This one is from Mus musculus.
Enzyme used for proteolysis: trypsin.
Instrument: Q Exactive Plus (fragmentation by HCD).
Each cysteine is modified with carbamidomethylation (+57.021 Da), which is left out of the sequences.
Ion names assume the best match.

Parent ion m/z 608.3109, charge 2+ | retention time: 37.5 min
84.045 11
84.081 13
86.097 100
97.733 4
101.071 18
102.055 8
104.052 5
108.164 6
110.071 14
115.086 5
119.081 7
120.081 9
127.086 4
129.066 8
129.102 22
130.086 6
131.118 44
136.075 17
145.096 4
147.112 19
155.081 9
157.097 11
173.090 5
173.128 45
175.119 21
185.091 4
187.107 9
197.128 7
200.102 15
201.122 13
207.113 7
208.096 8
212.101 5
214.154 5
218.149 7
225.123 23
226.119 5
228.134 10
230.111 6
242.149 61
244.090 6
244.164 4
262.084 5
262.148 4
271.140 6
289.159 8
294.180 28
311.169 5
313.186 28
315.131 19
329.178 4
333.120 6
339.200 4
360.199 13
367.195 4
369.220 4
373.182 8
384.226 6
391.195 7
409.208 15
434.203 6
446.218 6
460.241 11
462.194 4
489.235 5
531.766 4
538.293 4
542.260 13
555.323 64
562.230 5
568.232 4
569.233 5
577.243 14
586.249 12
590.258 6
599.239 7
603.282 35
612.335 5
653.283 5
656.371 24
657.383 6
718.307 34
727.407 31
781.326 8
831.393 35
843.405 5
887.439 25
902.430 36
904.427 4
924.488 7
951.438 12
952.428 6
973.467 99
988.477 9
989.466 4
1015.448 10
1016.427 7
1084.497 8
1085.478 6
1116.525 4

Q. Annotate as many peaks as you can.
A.
  175.119 y1
  555.323 y5
  656.371 y6
  727.407 y7
  887.439 y8
  988.477 y9
  157.097 b2
  228.134 b3
  329.178 b4
  538.293 y5-NH3
  311.169 b4-H2O
  129.102 a2

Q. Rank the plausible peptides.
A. VGATCATPPSVR
Probability: 99%
Alternatives: -
Probable second peptide in the scan: LQAALDNEAGGR (2+, m/z 607.81): b2 242.149, y3 289.159, b3 313.186, y4 360.199, b4 384.226, y6 603.282, b6 612.335, y7 718.307, y8 831.393, y9 902.430, y10 973.467